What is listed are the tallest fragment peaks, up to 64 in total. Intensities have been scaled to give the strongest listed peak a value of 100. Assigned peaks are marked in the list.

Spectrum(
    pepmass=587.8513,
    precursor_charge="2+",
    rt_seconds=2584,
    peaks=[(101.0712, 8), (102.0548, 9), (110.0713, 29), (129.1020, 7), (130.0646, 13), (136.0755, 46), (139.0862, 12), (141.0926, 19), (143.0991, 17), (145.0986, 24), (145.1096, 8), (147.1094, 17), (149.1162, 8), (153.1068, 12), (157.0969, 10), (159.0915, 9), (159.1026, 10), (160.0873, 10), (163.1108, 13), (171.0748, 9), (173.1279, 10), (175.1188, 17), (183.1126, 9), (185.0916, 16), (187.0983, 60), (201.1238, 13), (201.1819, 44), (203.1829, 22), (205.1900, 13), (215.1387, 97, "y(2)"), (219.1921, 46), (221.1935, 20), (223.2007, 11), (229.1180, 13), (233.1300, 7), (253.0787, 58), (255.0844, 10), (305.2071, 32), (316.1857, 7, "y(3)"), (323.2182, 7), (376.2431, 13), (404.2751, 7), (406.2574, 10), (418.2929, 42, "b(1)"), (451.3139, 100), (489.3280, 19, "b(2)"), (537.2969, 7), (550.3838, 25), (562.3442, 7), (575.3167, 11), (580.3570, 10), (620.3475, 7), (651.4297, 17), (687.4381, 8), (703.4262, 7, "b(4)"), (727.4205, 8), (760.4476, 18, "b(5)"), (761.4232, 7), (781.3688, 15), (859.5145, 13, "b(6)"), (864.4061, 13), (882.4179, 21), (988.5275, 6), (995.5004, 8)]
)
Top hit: [iTRAQ8plex]-IAVDGVTPV [very high, 99%]
Modified residues: an iTRAQ 8-plex tag on the N-terminus | Chemical formula: C46[13C]7H91N12[15N]O16 | Mass error: -2.7 ppm | Intensity explained: 17% | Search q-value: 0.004 | Neutral mass: 1173.688 Da | Cleavage: one end was not made by the enzyme | Order not shown by the fragments: V3-D4, P8-V9

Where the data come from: Sample from Penaeus vannamei. Sample conditions: material: hepatopancreas; treatment: white spot syndrome virus infection; time: 12 h post infection. Digestion was done with trypsin. The instrument used was Q Exactive HF.